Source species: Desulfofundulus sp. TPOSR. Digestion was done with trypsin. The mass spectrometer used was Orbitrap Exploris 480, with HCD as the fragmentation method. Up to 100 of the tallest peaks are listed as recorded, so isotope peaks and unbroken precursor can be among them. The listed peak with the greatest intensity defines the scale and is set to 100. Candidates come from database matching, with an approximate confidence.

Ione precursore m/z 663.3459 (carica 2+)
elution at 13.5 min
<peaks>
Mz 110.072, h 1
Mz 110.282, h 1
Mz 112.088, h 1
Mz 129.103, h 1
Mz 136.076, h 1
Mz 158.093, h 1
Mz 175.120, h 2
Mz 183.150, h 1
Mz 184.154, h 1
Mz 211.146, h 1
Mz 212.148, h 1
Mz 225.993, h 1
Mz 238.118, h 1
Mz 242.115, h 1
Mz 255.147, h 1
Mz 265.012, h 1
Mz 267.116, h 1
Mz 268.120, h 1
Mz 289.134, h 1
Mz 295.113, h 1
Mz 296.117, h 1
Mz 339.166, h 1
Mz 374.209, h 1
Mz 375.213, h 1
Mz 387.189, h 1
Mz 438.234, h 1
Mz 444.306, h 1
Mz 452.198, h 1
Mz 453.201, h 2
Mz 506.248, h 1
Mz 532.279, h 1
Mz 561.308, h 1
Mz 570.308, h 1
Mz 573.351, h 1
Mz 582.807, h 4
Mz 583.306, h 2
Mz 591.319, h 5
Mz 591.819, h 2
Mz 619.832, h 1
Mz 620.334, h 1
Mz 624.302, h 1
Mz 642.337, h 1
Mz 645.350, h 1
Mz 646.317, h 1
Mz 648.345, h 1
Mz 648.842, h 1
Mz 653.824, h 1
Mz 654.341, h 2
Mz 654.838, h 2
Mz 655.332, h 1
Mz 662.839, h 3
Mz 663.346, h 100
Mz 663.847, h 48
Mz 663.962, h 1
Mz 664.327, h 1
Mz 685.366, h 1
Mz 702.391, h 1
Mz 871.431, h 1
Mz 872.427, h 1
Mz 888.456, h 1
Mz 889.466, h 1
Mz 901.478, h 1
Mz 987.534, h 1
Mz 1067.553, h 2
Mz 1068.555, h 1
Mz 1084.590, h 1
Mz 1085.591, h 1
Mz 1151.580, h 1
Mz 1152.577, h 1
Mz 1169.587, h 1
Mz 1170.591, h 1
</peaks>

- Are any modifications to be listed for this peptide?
  No, nothing to report.

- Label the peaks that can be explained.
  175.120 y1 +R; 444.306 y3 +IR; 573.351 y4 +E; 702.391 y5 +E; 888.456 y7 +GE; 987.534 y8 +V; 1084.590 y9 +P; 591.319 y10^2 +P; 619.832 y11^2 +G; 242.115 b3 +SGP; 339.166 b4 +P; 438.234 b5 +V; 624.302 b7 +GE; 1151.580 b11; 158.093 y1-NH3; 685.366 y5-NH3; 871.431 y7-NH3; 1067.553 y9-NH3; 582.807 y10-NH3^2; 654.341 parent-H2O^2; 654.838 parent-NH3^2; 663.346 parent^2; 112.088 immonium R-NH3; 583.306 y10-NH3^2 isotope; 591.819 y10^2 isotope; 620.334 y11^2 isotope; 663.847 parent^2 isotope; 872.427 y7-NH3 isotope; 889.466 y7 isotope; 1068.555 y9-NH3 isotope; 1085.591 y9 isotope; 1152.577 b11 isotope

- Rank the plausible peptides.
  1. SGPPVGEEEIRR (0.99)

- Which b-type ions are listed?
  b3, b4, b5, b7 and b11.